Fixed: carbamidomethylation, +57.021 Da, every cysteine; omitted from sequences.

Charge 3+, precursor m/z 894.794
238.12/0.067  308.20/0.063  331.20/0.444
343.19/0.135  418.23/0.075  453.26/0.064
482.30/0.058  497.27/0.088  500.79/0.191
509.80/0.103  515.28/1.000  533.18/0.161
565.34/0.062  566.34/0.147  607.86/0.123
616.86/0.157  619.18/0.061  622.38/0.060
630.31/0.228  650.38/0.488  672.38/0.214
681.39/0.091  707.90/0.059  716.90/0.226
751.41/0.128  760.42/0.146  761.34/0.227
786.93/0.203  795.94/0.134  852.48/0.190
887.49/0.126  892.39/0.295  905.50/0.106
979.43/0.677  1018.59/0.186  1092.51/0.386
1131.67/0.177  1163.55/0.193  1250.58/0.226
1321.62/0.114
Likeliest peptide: RWPPLPGTLLTEASALSMMDPSPSK
Reliability: 99%
PTMs: none; Monoisotopic mass: 2681.3557 Da; Explained intensity: 96%; Taxon: Homo sapiens
Peak identities:
y3 331.20
y4 418.23
y5 515.28
y6 630.31
y7 761.34
y8 892.39
y9 979.43
y10 1092.51
y11 1163.55
y12 1250.58
y13 1321.62
b2 343.19
b5 650.38
b8 905.50
b8²⁺ 453.26
b9 1018.59
b9²⁺ 509.80
b10 1131.67
b10²⁺ 566.34
b11²⁺ 616.86
b12²⁺ 681.39
b13²⁺ 716.90
b14²⁺ 760.42
b15²⁺ 795.94
b16²⁺ 852.48
y5-H2O 497.27
b8-H2O 887.49
b9-H2O²⁺ 500.79
b11-H2O²⁺ 607.86
b12-H2O²⁺ 672.38
b13-H2O²⁺ 707.90
b14-H2O²⁺ 751.41
b15-H2O²⁺ 786.93
a5 622.38
internal PPL 308.20
internal PGTLL 482.30

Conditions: The sample originates from Homo sapiens. Fragmented by HCD.